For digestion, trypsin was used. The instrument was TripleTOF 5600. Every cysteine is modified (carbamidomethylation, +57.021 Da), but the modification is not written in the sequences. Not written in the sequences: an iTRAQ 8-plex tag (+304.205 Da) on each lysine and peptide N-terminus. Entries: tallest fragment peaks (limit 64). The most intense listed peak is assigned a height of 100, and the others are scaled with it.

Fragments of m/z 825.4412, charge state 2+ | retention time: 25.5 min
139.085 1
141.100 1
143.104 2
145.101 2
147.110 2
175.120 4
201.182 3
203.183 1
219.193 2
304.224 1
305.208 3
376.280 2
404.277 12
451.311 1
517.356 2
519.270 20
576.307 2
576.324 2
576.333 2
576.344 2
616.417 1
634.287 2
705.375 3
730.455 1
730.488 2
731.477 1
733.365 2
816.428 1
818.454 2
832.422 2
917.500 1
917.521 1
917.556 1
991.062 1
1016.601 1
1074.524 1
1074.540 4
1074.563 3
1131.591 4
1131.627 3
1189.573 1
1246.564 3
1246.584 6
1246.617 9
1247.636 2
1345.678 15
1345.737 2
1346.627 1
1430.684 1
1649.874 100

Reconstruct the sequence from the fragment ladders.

A precursor at m/z 825.4412 with charge 2+ means a neutral mass of 1648.868 Da.

Starting from water plus a proton (19.018), the y series reads from the C-terminus:
y1 175.120: +156.102 = R
y? 519.270: +344.150 = an open gap
y? 634.287: +115.017 = D
y? 733.365: +99.078 = V
y? 832.422: +99.057 = V
y? 1074.563: +242.141 = possibly E + L/I (order not shown)
y? 1189.573: +115.010 = D
From the end of the y ladder to the whole peptide (MH+): 460.30 = possibly R, or G + V, after taking off the terminal +304.21 (order not shown)

b ions in order from the N-terminus, measured from a proton (1.007):
b1 404.277: +403.270 = V with the terminal +304.21
b3 576.333: +172.056 = possibly D + G (order not shown)
b4 705.375: +129.042 = E
b5 818.454: +113.079 = L/I
b6 917.521: +99.067 = V
b7 1016.601: +99.080 = V
b8 1131.627: +115.026 = D

Between the cleavages of b 404.277 and y 1189.573, by the precursor mass: 57.03 = G

Reading, N- to C-terminus: VGDELVVD<344.150>R (unresolved stretches are given as masses). Any L could be I.

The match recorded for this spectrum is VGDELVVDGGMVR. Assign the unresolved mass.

- GGMV: calculated 344.152, observed 344.150
The whole peptide comes to 1648.876 Da, against 1648.868 measured.

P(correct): 0.99
Fragment assignments: y(1)+ 175.120, a(1)+ 376.280, b(1)+ 404.277, y(5)+ 519.270, b(3)+ 576.333, y(6)+ 634.287, b(4)+ 705.375, y(7)+ 733.365, precursor-H2O++ 816.428, b(5)+ 818.454, y(8)+ 832.422, b(6)+ 917.521, b(7)+ 1016.601, y(10)+ 1074.563, b(8)+ 1131.627, y(11)+ 1189.573, y(12)+ 1246.617, precursor+ 1649.874